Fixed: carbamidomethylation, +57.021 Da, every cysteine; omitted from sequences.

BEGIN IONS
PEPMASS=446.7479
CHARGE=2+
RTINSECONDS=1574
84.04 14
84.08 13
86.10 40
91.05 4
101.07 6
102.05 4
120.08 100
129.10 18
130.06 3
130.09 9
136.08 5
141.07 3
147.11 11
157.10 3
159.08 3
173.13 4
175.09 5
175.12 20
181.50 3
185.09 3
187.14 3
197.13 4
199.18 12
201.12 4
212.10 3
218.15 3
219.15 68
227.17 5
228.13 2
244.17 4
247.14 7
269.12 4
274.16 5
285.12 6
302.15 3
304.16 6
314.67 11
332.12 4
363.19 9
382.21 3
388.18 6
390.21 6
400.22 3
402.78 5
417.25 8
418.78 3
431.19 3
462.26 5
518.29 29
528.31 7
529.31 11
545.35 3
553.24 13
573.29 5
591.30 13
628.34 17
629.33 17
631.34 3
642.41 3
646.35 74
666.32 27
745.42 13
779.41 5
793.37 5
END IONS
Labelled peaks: 175.12: y1+ +R; 304.16: y2+ +E; 417.25: y3+ +L; 518.29: y4+ +T; 646.35: y5+ +Q; 745.42: y6+ +V; 247.14: b2+ +FV; 400.22: y3-NH3+; 628.34: y5-H2O+; 629.33: y5-NH3+; 314.67: y5-H2O++; 219.15: a2+; 228.13: int VQ; 84.04: Imm-E-H2O; 86.10: Imm-L/I; 101.07: Imm-Q; 102.05: Imm-E; 120.08: Imm-F
Best candidate: FVQTLER
Match confidence: confident, 99%
Mods: none | Molecular formula: C40H65N11O12 | Calculated monoisotopic mass: 891.4814 Da | Explained intensity: 61% | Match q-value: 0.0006 | Observed mass: 891.481 Da | Stretches of unproven order: none

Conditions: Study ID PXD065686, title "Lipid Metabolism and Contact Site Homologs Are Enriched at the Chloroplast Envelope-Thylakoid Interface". This sample is of Lathyrus oleraceus origin. The peptides result from digestion with trypsin. Instrument of acquisition: Orbitrap Eclipse.